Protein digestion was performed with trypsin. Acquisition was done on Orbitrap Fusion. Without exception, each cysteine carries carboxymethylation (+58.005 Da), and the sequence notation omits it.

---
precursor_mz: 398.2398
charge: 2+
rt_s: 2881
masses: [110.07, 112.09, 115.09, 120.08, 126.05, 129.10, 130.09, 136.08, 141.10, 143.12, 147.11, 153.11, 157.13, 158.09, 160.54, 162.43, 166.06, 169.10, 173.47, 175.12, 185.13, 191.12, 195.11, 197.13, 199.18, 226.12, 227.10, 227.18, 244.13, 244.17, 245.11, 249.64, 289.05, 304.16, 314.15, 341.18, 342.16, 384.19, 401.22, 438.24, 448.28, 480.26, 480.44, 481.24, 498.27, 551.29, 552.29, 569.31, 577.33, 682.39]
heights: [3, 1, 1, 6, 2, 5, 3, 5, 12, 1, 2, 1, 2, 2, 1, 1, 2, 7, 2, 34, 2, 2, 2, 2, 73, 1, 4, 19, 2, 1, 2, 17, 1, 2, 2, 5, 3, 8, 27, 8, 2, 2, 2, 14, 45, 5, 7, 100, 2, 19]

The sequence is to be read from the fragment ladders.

With m/z 398.2398 and charge 2+, the precursor has a neutral mass of 794.465 Da.

y ladder from the C-terminus, baseline water + proton = 19.018:
y1 175.12: +156.10 = R
y2 304.16: +129.04 = E
y3 401.22: +97.06 = P
y4 498.27: +97.05 = P
y5 569.31: +71.04 = A
y6 682.39: +113.08 = L/I
Spacing between the final y ion and MH+: 113.08 = L/I

The sequence assigned to this spectrum is IIAPPER, and its computed mass is 794.465 Da. Caveat: nothing in these steps tells L from I.

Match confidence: high
Fragment assignments: immonium R-NH3 (112.09); internal AP-CO (141.10); internal IA-CO (157.13); y1-NH3 (158.09); internal AP (169.10); y1 (175.12); internal IA (185.13); internal PP (195.11); a2 (199.18); internal PE (227.10); b2 (227.18); y4^2+ (249.64); y2 (304.16); y3-NH3 (384.19); y3 (401.22); y4-H2O (480.26); y4-NH3 (481.24); y4 (498.27); y5-H2O (551.29); y5-NH3 (552.29); y5 (569.31); y6 (682.39)